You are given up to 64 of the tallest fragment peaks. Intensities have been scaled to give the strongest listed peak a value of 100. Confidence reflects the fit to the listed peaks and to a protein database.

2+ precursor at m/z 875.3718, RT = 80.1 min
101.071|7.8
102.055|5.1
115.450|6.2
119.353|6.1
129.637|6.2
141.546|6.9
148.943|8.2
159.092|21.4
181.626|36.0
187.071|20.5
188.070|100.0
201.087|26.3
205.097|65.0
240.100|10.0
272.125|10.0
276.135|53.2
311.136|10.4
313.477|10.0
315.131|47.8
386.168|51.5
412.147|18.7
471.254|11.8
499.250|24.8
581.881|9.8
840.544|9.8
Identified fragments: 101.071 immonium Q, 102.055 immonium E, 159.092 immonium W, 187.071 b(2), 201.087 int(AE), 205.097 y(1), 272.125 int(AEA), 276.135 y(2), 315.131 b(3), 386.168 b(4), 471.254 a(5), 499.250 b(5)
Peptide call: GEQAIQQGDSEMAEAW - probable
Molecular formula: C72H108N20O29S
Monoisotopic mass: 1748.7312 Da
Error: -1.2 ppm
Intensity explained: 59%
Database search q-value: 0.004
Stretches of unproven order: G1-E2, Q6-E14

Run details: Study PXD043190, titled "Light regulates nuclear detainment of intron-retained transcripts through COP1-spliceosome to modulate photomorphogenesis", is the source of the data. The sample analysed here came from Arabidopsis thaliana. Conditions of this sample: genotype: DCS2 overexpression (YFP tag); treatment: immunoprecipitation bait DCS2 (YFP tag). Digestion protease: trypsin. These are HCD spectra acquired on Orbitrap Fusion.